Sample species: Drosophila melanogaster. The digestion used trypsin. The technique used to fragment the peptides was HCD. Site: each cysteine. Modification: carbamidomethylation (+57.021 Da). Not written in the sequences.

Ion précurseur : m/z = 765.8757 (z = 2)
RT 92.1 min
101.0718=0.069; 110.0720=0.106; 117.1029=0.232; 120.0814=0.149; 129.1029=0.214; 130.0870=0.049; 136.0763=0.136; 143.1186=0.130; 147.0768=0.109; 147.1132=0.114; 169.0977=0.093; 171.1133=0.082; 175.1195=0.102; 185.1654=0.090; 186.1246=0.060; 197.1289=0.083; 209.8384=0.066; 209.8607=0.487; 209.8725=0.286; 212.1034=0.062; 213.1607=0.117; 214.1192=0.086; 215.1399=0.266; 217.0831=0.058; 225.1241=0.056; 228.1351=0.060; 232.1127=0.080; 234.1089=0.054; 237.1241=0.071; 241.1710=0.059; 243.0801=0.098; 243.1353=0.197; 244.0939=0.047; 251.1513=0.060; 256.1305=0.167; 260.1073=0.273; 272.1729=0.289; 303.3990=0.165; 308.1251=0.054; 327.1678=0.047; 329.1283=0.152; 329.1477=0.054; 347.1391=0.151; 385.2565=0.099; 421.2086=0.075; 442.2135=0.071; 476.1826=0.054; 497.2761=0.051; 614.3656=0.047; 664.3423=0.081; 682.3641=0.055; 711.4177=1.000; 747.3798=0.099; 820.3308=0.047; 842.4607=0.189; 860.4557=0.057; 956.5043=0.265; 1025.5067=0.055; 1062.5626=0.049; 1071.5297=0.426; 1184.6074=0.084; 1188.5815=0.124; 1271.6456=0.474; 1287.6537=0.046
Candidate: VCSIDNMPTQLPR
Chance of being right: 0.99
Next best: n/a
Modifications: only the fixed ones; Elemental formula: C63H107N19O21S2; Calculated monoisotopic mass: 1529.7330 Da; Explained intensity: 44%; Backbone bonds with an ion: 10 of 12; Precursor neutral mass: 1529.737 Da; Cleavage: one end was not made by the enzyme; Order taken from the database: V1-C2, T9-Q10
Labelled peaks: immonium Q (101.07); y1 (175.12); a2 (232.11); b2 (260.11); y2 (272.17); PTQ internal (327.17); b3-H2O (329.13); b3 (347.14); y3 (385.26); b4-H2O (442.21); CSID internal (476.18); y5 (614.37); y6 (711.42); b7 (820.33); y7 (842.46); y8 (956.50); y9 (1071.53); y10 (1184.61); y11 (1271.65)